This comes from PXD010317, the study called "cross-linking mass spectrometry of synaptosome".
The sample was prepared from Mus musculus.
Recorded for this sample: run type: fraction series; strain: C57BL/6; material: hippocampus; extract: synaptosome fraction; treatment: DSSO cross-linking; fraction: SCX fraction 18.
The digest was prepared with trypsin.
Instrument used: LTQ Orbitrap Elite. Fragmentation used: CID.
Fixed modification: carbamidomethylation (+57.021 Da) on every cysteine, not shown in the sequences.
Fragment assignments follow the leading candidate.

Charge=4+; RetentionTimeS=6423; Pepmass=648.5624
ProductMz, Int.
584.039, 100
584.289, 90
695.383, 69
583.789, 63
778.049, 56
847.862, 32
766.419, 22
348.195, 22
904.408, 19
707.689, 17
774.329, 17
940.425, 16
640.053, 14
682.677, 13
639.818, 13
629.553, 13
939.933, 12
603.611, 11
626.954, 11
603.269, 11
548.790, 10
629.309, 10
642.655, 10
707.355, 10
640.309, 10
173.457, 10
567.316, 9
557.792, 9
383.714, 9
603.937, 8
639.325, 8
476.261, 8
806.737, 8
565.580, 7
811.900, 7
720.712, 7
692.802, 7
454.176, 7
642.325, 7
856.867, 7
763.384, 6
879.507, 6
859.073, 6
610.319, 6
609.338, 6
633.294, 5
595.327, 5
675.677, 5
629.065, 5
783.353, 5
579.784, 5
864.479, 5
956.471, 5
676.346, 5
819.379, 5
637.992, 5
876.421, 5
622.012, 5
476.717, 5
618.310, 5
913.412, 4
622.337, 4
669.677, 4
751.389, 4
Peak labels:
* 695.383 = y7
* 348.195 = y7²⁺
* 766.419 = y8 +A
* 383.714 = y8²⁺
* 879.507 = y9 +I
* 595.327 = y11²⁺ +YF
* 811.900 = y14²⁺ +CCL
* 584.289 = y15³⁺ +Q
* 707.355 = y18³⁺ +NRV
* 778.049 = y20³⁺ +PD
* 583.789 = y20⁴⁺
* 856.867 = b13²⁺
* 913.412 = b14²⁺ +I
* 454.176 = b4-H2O
* 476.717 = b8-NH3²⁺
* 692.802 = b11-H2O²⁺
* 774.329 = b12-H2O²⁺
* 847.862 = b13-H2O²⁺
* 904.408 = b14-H2O²⁺
* 939.933 = b15-H2O²⁺
* 940.425 = b15-NH3²⁺
* 584.039 = y20⁴⁺ isotope
* 707.689 = y18³⁺ isotope
What it could be:
- QMPDNRVQCCLYFIAPSGHGLK, 0.85
Modifications: only the fixed ones; Formula: C112H175N33O32S3; Error: -1.5 ppm; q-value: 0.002; From protein: Septin-7 (Septin7, O55131); Taxon: Mus musculus